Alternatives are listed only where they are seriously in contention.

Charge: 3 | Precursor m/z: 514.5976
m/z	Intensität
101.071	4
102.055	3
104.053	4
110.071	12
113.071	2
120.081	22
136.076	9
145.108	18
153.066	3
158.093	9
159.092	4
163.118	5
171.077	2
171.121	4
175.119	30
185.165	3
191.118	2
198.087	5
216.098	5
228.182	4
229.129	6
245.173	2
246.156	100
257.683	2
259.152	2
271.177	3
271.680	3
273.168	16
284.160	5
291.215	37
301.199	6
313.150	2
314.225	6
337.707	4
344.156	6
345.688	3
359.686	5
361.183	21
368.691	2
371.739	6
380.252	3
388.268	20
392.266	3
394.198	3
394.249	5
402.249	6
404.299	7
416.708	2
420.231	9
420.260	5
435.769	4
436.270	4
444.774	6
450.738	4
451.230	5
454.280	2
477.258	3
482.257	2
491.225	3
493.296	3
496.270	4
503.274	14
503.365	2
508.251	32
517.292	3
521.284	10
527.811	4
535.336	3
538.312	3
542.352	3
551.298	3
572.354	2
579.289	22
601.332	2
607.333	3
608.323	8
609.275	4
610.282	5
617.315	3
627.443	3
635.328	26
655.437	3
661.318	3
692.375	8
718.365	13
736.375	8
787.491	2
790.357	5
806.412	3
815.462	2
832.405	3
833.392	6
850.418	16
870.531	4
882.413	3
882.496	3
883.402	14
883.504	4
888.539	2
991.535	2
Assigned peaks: 246.156 (y2); 508.251 (y4); 175.119 (y1); 635.328 (b4); 579.289 (y5); 120.081 (Imm-F); 361.183 (y3); 145.108 (cleaved tag); 850.418 (b6); 273.168 (b1); 503.274 (b3-H2O); 718.365 (b5-H2O); 521.284 (b3); 158.093 (y1-NH3); 692.375 (y6); 736.375 (b5); 229.129 (y2-NH3); 344.156 (y3-NH3); 833.392 (b6-NH3); 198.087 (int(TN-H2O)); 216.098 (int(TN)); 101.071 (Imm-Q); 607.333 (a4); 491.225 (y4-NH3); 617.315 (b4-H2O); 806.412 (y7); 832.405 (b6-H2O); 245.173 (a1)
Peptide: [iTRAQ4plex]-QFTNTNLAFN[Deamidated]AR, very high, 99%
Elemental formula: C65[13C]3H104N19[15N]O21 | Monoisotopic mass: 1540.7756 Da | Matched intensity: 55% | Bonds covered: 10 of 11 | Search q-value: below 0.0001 | Source protein: Tektin-5 (Tekt5, G5E8A8) | Protein positions: 335-346 | Order not fixed by the main ion series: F2-T3

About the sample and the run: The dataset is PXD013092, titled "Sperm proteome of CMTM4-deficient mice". Sample origin: Mus musculus. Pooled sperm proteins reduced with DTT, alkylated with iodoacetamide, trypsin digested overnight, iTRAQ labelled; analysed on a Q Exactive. Sample details: material: sperm; itraq mix: Cmtm4 knockout and wild type. The digest was prepared with trypsin. The peptides were measured on Q Exactive.